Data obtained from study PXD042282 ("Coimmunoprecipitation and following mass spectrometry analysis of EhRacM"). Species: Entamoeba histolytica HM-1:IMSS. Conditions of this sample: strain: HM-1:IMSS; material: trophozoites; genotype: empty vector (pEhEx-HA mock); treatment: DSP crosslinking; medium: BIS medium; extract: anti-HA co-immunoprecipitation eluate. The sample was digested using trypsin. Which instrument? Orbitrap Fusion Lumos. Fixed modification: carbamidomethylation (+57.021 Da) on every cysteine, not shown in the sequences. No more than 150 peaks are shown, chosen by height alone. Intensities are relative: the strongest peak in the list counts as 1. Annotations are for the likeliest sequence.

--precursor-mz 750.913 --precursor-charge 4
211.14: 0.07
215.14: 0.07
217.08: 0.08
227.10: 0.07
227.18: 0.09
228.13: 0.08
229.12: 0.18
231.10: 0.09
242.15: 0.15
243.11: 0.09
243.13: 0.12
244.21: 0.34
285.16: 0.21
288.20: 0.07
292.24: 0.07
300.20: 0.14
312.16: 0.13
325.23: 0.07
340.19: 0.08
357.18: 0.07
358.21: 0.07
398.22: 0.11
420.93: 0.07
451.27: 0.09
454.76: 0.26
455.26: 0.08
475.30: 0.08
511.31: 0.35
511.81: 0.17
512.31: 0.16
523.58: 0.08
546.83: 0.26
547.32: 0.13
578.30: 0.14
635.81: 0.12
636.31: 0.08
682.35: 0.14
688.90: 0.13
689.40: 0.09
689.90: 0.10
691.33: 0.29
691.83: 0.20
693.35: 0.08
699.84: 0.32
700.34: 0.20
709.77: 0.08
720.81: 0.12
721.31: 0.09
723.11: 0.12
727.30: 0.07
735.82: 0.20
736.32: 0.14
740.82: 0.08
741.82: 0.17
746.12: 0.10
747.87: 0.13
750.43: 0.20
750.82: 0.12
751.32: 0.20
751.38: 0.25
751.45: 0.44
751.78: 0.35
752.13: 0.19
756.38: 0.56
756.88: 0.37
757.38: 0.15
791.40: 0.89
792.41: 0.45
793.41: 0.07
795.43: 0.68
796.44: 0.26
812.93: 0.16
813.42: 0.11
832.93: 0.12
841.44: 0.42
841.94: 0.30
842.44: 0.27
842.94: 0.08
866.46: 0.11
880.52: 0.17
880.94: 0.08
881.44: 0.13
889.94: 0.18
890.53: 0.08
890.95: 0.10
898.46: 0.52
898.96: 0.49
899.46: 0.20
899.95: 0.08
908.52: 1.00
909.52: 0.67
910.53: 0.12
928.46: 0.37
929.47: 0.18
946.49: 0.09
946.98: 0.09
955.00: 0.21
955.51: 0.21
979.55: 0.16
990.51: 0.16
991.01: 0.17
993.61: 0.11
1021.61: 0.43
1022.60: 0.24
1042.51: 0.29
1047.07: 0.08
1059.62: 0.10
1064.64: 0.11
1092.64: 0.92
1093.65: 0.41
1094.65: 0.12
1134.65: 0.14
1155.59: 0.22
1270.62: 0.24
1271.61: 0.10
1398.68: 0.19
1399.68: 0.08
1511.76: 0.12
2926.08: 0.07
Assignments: 215.14 -> EL-CO internal; 227.10 -> PE internal; 227.18 -> LI internal; 228.13 -> IN internal; 229.12 -> DL internal; 242.15 -> LQ internal; 243.13 -> EL internal; 285.16 -> ING internal; 288.20 -> y2; 340.19 -> PEL internal; 357.18 -> LQD internal; 398.22 -> b7++; 451.27 -> y3; 454.76 -> b8++; 455.26 -> b8++ M+1; 511.31 -> b9++; 511.81 -> b9++ M+1; 512.31 -> b9++ M+2; 546.83 -> b10++; 547.32 -> b10++ M+1; 578.30 -> y9++; 635.81 -> y10++; 636.31 -> y10++ M+1; 682.35 -> b6; 688.90 -> b13++; 689.40 -> b13++ M+1; 689.90 -> b13++ M+2; 691.33 -> y11-NH3++; 691.83 -> y11-NH3++ M+1; 699.84 -> y11++; 700.34 -> y11++ M+1; 747.87 -> y12-NH3++; 756.38 -> y12++; 756.88 -> y12++ M+1; 757.38 -> y12++ M+2; 791.40 -> y6; 792.41 -> y6 M+1; 793.41 -> y6 M+2; 795.43 -> b7; 796.44 -> b7 M+1; 812.93 -> y13++; 813.42 -> y13++ M+1; 832.93 -> y14-NH3++; 841.44 -> y14++; 841.94 -> y14++ M+1; 842.44 -> y14++ M+2; 842.94 -> y14++ M+3; 880.52 -> a8; 889.94 -> y15-NH3++; 898.46 -> y15++; 898.96 -> y15++ M+1; 899.46 -> y15++ M+2; 908.52 -> b8; 909.52 -> b8 M+1; 910.53 -> b8 M+2; 928.46 -> y7; 929.47 -> y7 M+1; 946.49 -> y16-NH3++; 955.00 -> y16++; 955.51 -> y16++ M+1; 990.51 -> y17++; 991.01 -> y17++ M+1; 993.61 -> a9; 1021.61 -> b9; 1022.60 -> b9 M+1; 1042.51 -> y8; 1047.07 -> y18++; 1064.64 -> a10; 1092.64 -> b10; 1093.65 -> b10 M+1; 1094.65 -> b10 M+2; 1155.59 -> y9; 1270.62 -> y10; 1271.61 -> y10 M+1; 1398.68 -> y11; 1399.68 -> y11 M+1; 1511.76 -> y12
Putative IDs: {"GELRPELILAINGLLQDLNHPNEYIR": "near certain, 99%"}
Chemical formula: C134H218N38O40
Intensity explained: 77%
Bond coverage: 17 of 25
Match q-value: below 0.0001
Protein: Coatomer subunit beta (EHI_088220, A0A8U0WPB4)
Organism: Entamoeba histolytica
Neutral mass: 2999.623 Da